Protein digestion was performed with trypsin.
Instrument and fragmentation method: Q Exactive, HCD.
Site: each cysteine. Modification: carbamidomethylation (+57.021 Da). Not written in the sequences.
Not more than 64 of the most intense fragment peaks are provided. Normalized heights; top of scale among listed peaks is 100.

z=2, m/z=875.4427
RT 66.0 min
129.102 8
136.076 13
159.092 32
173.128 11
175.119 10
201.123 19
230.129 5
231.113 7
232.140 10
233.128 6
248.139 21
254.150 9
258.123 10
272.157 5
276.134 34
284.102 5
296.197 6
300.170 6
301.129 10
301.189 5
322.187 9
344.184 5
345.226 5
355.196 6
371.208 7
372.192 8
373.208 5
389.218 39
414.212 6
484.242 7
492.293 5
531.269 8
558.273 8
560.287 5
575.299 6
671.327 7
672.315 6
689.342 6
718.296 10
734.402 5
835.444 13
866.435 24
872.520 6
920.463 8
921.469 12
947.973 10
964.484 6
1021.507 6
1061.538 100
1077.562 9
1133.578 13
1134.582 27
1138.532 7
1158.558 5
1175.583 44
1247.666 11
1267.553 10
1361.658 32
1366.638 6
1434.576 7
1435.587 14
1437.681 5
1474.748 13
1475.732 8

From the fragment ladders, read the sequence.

The neutral mass of the precursor (m/z 875.4427, 2+) is 1748.871 Da.

y ladder from the C-terminus, baseline water + proton = 19.018:
y1 175.119: +156.101 = R
y2 232.140: +57.021 = G
y3 345.226: +113.086 = L/I
y4 492.293: +147.067 = F
y6 734.402: +242.109 = possibly E + L/I, or N + Q
y7 835.444: +101.042 = T
y8 964.484: +129.040 = E
y9 1061.538: +97.054 = P
y10 1175.583: +114.045 = N
y11 1361.658: +186.075 = W
y12 1474.748: +113.090 = L/I
Gap from the last y ion to MH+: 275.13 = possibly F + Q, or K + M(+15.99)

Beginning at a proton (1.007), read the b ions from the N-terminus:
b2 276.134: +275.127 = possibly F + Q, or K + M(+15.99)
b3 389.218: +113.084 = L/I
b4 575.299: +186.081 = W
b5 689.342: +114.043 = N

Combined: {275.127}LWNPET{242.109}FLGR. These steps give only the mass of each gap. L = Leu or Ile.

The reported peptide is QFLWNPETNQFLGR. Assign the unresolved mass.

275.127: QF, 275.127 by calculation
242.109: NQ, 242.102 by calculation
Whole peptide: calculated 1748.863 Da, measured 1748.871.

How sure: near certain, 99%
Peak annotations:
* 175.119 = y1
* 232.140 = y2
* 345.226 = y3
* 492.293 = y4
* 734.402 = y6
* 835.444 = y7
* 964.484 = y8
* 1061.538 = y9
* 531.269 = y9++
* 1175.583 = y10
* 1361.658 = y11
* 1474.748 = y12
* 276.134 = b2
* 389.218 = b3
* 575.299 = b4
* 689.342 = b5
* 1158.558 = y10-NH3
* 258.123 = b2-H2O
* 371.208 = b3-H2O
* 372.192 = b3-NH3
* 558.273 = b4-NH3
* 671.327 = b5-H2O
* 672.315 = b5-NH3
* 248.139 = a2
* 866.435 = precursor-H2O++
* 300.170 = internal LW
* 301.129 = internal WN
* 414.212 = internal LWN
* 159.092 = W immonium
Further peaks fit a co-eluting peptide: ASITELGGVFNVQMGPK (2+, m/z 874.45): y3 301.189, b4 373.208, y5 560.287, y8 920.463, y11 1133.578